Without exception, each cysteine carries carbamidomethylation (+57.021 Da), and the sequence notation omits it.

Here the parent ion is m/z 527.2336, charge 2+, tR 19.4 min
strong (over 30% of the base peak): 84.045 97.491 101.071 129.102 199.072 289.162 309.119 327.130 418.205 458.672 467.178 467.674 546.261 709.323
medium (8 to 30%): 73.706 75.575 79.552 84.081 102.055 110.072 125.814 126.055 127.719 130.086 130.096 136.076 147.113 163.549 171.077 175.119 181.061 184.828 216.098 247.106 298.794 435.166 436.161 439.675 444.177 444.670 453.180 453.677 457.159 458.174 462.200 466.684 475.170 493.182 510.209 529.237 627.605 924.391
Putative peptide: ESQYQENR (prob. 0.99)
Chemical formula: C42H64N14O18 | Precursor error: +0.3 ppm | Intensity explained: 44% | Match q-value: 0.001 | From protein: DISP complex protein LRCH3 (Lrch3, Q8BVU0) | Observed mass: 1052.453 Da | Order not fixed by the main ion series: E1-Q3
Ion assignments: 84.045: imm(E-H2O) | 101.071: imm(Q) | 102.055: a1 | 136.076: imm(Y) | 175.119: y1 | 199.072: b2-H2O | 289.162: y2 | 327.130: b3-H2O | 418.205: y3 | 529.237: y4-NH3 | 546.261: y4 | 709.323: y5

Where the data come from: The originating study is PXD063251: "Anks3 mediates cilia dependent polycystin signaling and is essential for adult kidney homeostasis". Sample origin: Mus musculus. Conditions of this sample: strain: Pkd1 flox/flox; Pax8rtTA; TetOCre; material: primary kidney cell culture; extract: anti-Anks3 immunoprecipitate, 75 kDa gel band. Digestion of the proteins employed trypsin. Spectrometer: Q Exactive Plus.